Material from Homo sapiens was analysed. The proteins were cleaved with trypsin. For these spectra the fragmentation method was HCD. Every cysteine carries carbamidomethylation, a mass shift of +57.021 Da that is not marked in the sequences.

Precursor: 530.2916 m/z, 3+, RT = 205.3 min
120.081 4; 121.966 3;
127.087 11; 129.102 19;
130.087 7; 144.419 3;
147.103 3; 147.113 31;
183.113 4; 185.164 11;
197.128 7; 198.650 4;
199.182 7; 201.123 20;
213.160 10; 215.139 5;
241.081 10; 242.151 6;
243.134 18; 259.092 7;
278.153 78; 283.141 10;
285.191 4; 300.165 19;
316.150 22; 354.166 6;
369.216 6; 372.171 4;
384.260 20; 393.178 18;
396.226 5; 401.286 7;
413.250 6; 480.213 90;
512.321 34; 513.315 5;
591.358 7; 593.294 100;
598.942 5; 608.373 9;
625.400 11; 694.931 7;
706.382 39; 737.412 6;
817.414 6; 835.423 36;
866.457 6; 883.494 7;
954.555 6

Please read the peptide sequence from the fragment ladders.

A precursor at m/z 530.2916 with charge 3+ means a neutral mass of 1587.853 Da.

y series, read from the C-terminus, starting from water plus a proton (19.018):
y1 147.113: +128.095 = K
y2 278.153: +131.040 = M
y3 393.178: +115.025 = D
y4 480.213: +87.035 = S
y5 593.294: +113.081 = L/I
y6 706.382: +113.088 = L/I
y7 835.423: +129.041 = E
From: last y ion; to: whole peptide (MH+); difference: 753.44 = residues left unassigned

b series, N-terminal residue first, counted from a proton (1.007):
b? 384.260: +383.253 = residues left unassigned
b? 512.321: +128.061 = Q
b? 625.400: +113.079 = L/I
b? 883.494: +258.094 = maybe E + E

Joining the ladders at b 625.400 and y 835.423: 129.04 = E

So far the sequence reads [gap 383.253]QLEELLSDMK, with masses in place of the unread parts. Any L could be I.

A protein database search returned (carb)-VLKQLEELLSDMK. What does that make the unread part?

(carb)-VLK weighs 383.253, for the gap of 383.253.
Peptide mass: 1587.854 Da (calculated).

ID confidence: confident
Annotation: {"y5": 593.294, "y4": 480.213, "y2": 278.153, "y6": 706.382, "y7": 835.423, "b4": 512.321, "y1": 147.113, "LSD internal": 316.150, "b3": 384.260, "LS internal": 201.123, "y1-H2O": 129.102, "LE internal": 243.134, "y3": 393.178, "b5": 625.400, "EE-H2O internal": 241.081, "b5-NH3": 608.373, "EE internal": 259.092, "b7": 883.494, "y1-NH3": 130.087, "y7-H2O": 817.414, "b6-NH3": 737.412, "b7-NH3": 866.457, "b6-NH3^2": 369.216, "QL internal": 242.151, "LE-CO internal": 215.139, "LS-H2O internal": 183.113}